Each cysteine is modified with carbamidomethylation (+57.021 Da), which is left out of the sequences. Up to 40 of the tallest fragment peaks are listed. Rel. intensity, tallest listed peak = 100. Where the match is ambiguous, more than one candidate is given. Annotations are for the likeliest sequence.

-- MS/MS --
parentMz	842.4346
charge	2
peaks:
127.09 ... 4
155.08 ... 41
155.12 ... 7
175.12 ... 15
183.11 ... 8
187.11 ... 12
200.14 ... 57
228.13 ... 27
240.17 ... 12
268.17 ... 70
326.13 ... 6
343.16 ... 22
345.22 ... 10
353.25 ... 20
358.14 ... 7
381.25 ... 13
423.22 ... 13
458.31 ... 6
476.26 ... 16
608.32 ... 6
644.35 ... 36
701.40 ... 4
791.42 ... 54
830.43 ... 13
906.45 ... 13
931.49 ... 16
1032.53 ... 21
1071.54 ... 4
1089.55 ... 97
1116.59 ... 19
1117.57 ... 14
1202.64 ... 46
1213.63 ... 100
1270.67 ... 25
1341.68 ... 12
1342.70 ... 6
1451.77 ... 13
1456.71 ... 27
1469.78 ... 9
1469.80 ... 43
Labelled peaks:
* 1213.63 = y11
* 200.14 = a2
* 791.42 = y7
* 155.08 = internal-GP
* 644.35 = y6
* 228.13 = b2
* 1270.67 = y12
* 343.16 = b3
* 1116.59 = y10
* 476.26 = y4
* 175.12 = y1
* 423.22 = internal-PPLD
* 906.45 = y8
* 326.13 = b3-NH3
* 127.09 = internal-GP-CO
Rank 1: NIDAGPPLDFPAPFGR 90%
Modified residues: none; Molecular formula: C78H114N20O22; Calculated mass: 1682.8417 Da; Precursor mass error: +7.7 ppm; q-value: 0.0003; Observed mass: 1682.855 Da; Cleavage: one end was not made by the enzyme; Residues whose order the peaks leave open: N1-I2, P7-L8, P11-A12, P13-G15

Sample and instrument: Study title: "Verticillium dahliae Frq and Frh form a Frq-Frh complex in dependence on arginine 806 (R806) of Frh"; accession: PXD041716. Sample species: Verticillium dahliae JR2. Sample conditions: strain: JR2; material: mycelium; medium: simulated xylem medium; time: 2 days; extract: GFP pull-down eluate. Digestion enzyme: trypsin. The mass spectrometer was Q Exactive HF. Fragment m/z values are singly charged equivalents where a charge could be assigned, and as recorded otherwise.